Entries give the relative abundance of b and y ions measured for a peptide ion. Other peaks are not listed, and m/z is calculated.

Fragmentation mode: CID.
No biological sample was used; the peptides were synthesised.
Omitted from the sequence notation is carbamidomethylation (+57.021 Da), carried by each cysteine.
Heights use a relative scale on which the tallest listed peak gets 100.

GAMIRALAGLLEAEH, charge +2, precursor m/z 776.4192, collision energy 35
285.119; 5 (y(2)+)
356.156; 12 (y(3)+)
357.210; 2 (b(7)++)
421.239; 2 (b(9)++)
477.781; 3 (b(10)++)
485.199; 11 (y(4)+)
512.277; 1 (y(10)++)
529.292; 7 (b(5)+)
534.323; 1 (b(11)++)
590.328; 2 (y(11)++)
598.283; 22 (y(5)+)
598.845; 7 (b(12)++)
600.329; 4 (b(6)+)
634.363; 2 (b(13)++)
646.870; 3 (y(12)++)
698.884; 1 (b(14)++)
711.367; 5 (y(6)+)
712.390; 4 (y(13)++)
713.413; 24 (b(7)+)
747.909; 3 (y(14)++)
768.389; 8 (y(7)+)
784.450; 20 (b(8)+)
839.426; 14 (y(8)+)
841.471; 10 (b(9)+)
952.510; 4 (y(9)+)
954.555; 41 (b(10)+)
1023.547; 8 (y(10)+)
1067.639; 33 (b(11)+)
1179.648; 3 (y(11)+)
1196.682; 45 (b(12)+)
1267.719; 34 (b(13)+)
1396.762; 100 (b(14)+)

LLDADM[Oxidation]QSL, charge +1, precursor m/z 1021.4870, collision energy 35
342.202; 1 (b(3)+)
347.193; 4 (y(3)+)
413.239; 3 (b(4)+)
494.228; 22 (y(4)+)
528.266; 11 (b(5)+)
609.255; 15 (y(5)+)
675.302; 32 (b(6)+)
680.292; 13 (y(6)+)
795.319; 37 (y(7)+)
803.360; 81 (b(7)+)
890.392; 100 (b(8)+)
908.403; 7 (y(8)+)

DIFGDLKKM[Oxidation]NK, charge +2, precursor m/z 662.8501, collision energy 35
229.118; 8 (b(2)+)
261.156; 3 (y(2)+)
376.187; 6 (b(3)+)
389.236; 6 (y(6)++)
408.191; 11 (y(3)+)
433.208; 6 (b(4)+)
475.260; 14 (y(8)++)
532.776; 3 (b(9)++)
536.286; 22 (y(4)+)
548.795; 100 (y(9)++)
589.797; 25 (b(10)++)
605.337; 50 (y(10)++)
777.465; 28 (y(6)+)
789.414; 3 (b(7)+)
892.492; 6 (y(7)+)
917.509; 14 (b(8)+)
949.514; 19 (y(8)+)
1064.544; 3 (b(9)+)
1096.582; 11 (y(9)+)
1178.587; 3 (b(10)+)

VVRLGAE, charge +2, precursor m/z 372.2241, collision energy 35
148.060; 25 (y(1)+)
199.144; 25 (b(2)+)
219.098; 9 (y(2)+)
276.119; 5 (y(3)+)
298.698; 6 (b(6)++)
355.245; 24 (b(3)+)
389.203; 14 (y(4)+)
468.329; 8 (b(4)+)
525.351; 12 (b(5)+)
545.304; 100 (y(5)+)
596.388; 48 (b(6)+)
644.373; 12 (y(6)+)

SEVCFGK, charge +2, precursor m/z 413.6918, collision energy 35
204.134; 3 (y(2)+)
217.082; 59 (b(2)+)
305.655; 5 (y(5)++)
316.150; 10 (b(3)+)
351.203; 7 (y(3)+)
476.181; 3 (b(4)+)
511.233; 38 (y(4)+)
610.302; 100 (y(5)+)
623.249; 2 (b(5)+)
680.271; 3 (b(6)+)
739.344; 2 (y(6)+)

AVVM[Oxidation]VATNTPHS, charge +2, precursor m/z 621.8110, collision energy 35
243.109; 20 (y(2)+)
270.181; 6 (b(3)+)
340.162; 23 (y(3)+)
417.217; 27 (b(4)+)
441.209; 44 (y(4)+)
487.224; 21 (y(9)++)
516.285; 45 (b(5)+)
536.758; 100 (y(10)++)
555.252; 24 (y(5)+)
569.290; 10 (b(11)++)
586.292; 3 (y(11)++)
587.322; 42 (b(6)+)
656.300; 52 (y(6)+)
688.370; 14 (b(7)+)
727.337; 70 (y(7)+)
802.413; 31 (b(8)+)
826.405; 34 (y(8)+)
903.460; 20 (b(9)+)
973.441; 18 (y(9)+)
1072.509; 4 (y(10)+)

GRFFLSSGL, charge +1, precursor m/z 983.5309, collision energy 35
361.198; 11 (b(3)+)
363.187; 11 (y(4)+)
476.271; 22 (y(5)+)
508.267; 44 (b(4)+)
621.351; 56 (b(5)+)
623.340; 22 (y(6)+)
708.383; 44 (b(6)+)
795.415; 44 (b(7)+)
852.436; 100 (b(8)+)
926.509; 22 (y(8)+)

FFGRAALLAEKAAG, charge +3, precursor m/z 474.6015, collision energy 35
273.648; 13 (y(6)++)
295.144; 8 (b(2)+)
325.674; 5 (b(6)++)
330.190; 34 (y(7)++)
346.208; 8 (y(4)+)
382.216; 23 (b(7)++)
386.732; 8 (y(8)++)
422.250; 3 (y(9)++)
438.758; 81 (b(8)++)
508.267; 5 (b(4)+)
538.798; 3 (b(10)++)
546.288; 100 (y(6)+)
564.330; 48 (y(12)++)
579.304; 5 (b(5)+)
602.846; 2 (b(11)++)
637.864; 27 (y(13)++)
650.341; 8 (b(6)+)
659.372; 23 (y(7)+)
673.883; 31 (b(13)++)
763.425; 34 (b(7)+)
772.456; 3 (y(8)+)
876.509; 8 (b(8)+)

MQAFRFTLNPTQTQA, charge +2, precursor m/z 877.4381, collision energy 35
319.161; 4 (y(3)+)
441.718; 2 (b(7)++)
447.220; 2 (y(4)+)
548.267; 1 (y(5)+)
634.313; 4 (b(5)+)
645.320; 79 (y(6)+)
654.332; 2 (b(11)++)
712.370; 2 (y(12)++)
718.361; 8 (b(12)++)
747.889; 3 (y(13)++)
759.363; 32 (y(7)+)
768.885; 7 (b(13)++)
781.381; 5 (b(6)+)
832.914; 34 (b(14)++)
882.429; 1 (b(7)+)
973.495; 3 (y(9)+)
995.513; 36 (b(8)+)
1109.556; 100 (b(9)+)
1120.563; 2 (y(10)+)
1206.609; 2 (b(10)+)
1276.664; 2 (y(11)+)
1307.656; 6 (b(11)+)
1423.733; 2 (y(12)+)
1435.715; 14 (b(12)+)
1494.770; 2 (y(13)+)
1536.763; 4 (b(13)+)

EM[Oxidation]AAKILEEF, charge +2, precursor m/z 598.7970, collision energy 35
277.085; 72 (b(2)+)
295.129; 23 (y(2)+)
330.673; 4 (b(6)++)
348.122; 4 (b(3)+)
387.215; 2 (b(7)++)
389.721; 2 (y(6)++)
419.159; 5 (b(4)+)
424.171; 26 (y(3)+)
425.239; 5 (y(7)++)
451.736; 5 (b(8)++)
460.758; 5 (y(8)++)
516.258; 100 (b(9)++)
534.276; 10 (y(9)++)
537.255; 22 (y(4)+)
547.254; 4 (b(5)+)
650.340; 15 (y(5)+)
660.339; 7 (b(6)+)
773.423; 16 (b(7)+)
778.435; 28 (y(6)+)
849.472; 12 (y(7)+)
902.465; 26 (b(8)+)
920.509; 35 (y(8)+)
1031.508; 16 (b(9)+)
1067.544; 1 (y(9)+)

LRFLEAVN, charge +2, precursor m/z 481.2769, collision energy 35
232.129; 7 (y(2)+)
270.192; 4 (b(2)+)
303.166; 6 (y(3)+)
365.716; 2 (b(6)++)
415.250; 36 (b(7)++)
417.261; 1 (b(3)+)
424.735; 1 (y(7)++)
432.209; 6 (y(4)+)
530.345; 6 (b(4)+)
659.388; 12 (b(5)+)
692.361; 5 (y(6)+)
730.425; 13 (b(6)+)
829.493; 100 (b(7)+)